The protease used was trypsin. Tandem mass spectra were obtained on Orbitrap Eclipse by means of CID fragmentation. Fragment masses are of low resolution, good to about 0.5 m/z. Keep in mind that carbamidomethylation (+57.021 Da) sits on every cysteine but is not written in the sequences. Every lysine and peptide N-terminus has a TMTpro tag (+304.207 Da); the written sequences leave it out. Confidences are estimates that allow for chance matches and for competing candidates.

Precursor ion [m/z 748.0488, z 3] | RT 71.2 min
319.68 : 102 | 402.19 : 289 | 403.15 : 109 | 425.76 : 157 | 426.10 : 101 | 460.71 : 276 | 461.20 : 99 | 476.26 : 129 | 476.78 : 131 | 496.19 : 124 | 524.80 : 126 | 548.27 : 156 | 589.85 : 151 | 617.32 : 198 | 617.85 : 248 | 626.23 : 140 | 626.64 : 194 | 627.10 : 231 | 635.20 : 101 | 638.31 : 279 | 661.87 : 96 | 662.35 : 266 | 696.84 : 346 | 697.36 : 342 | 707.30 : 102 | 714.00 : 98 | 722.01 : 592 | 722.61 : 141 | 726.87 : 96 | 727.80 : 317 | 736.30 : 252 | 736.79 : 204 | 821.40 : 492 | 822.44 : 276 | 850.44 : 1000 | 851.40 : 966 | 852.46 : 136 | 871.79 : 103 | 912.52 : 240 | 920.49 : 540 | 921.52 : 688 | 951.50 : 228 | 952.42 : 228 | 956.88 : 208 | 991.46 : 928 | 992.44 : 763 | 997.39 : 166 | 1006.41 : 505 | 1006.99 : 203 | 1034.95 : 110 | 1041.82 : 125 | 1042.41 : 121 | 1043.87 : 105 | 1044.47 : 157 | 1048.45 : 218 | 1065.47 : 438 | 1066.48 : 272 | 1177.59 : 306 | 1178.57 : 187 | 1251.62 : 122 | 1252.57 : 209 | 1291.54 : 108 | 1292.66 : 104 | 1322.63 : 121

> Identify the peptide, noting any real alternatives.
DTWGGVAWNTPDHVAVGR
Confidence: very strong

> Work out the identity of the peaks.
319.68 [y6(2+)]; 402.19 [y4]; 403.15 [y4 iso1]; 425.76 [y8(2+)]; 476.26 [y9(2+)]; 626.23 [y11(2+)]; 638.31 [y6]; 661.87 [y12(2+)]; 696.84 [b10(2+)]; 707.30 [b3]; 821.40 [b5]; 822.44 [b5 iso1]; 850.44 [y8]; 920.49 [b6]; 951.50 [y9]; 991.46 [b7]; 1006.41 [b16(2+)]; 1034.95 [b17(2+)]; 1048.45 [y10-NH3]; 1065.47 [y10]; 1066.48 [y10 iso1]; 1177.59 [b8]; 1178.57 [b8 iso1]; 1251.62 [y11]; 1291.54 [b9]; 1292.66 [b9 iso1]; 1322.63 [y12]

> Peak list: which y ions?
y4, y6, y8, y9, y10, y11 and y12.

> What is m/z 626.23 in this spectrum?
The identity of the m/z 626.23 peak is y11(2+): the last 11 residues (WNTPDHVAVGR), charge 2+.

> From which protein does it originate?
LmbE family protein (KY5_0793c, A0A291Q247), residues 130 to 147.

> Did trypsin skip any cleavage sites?
It has none.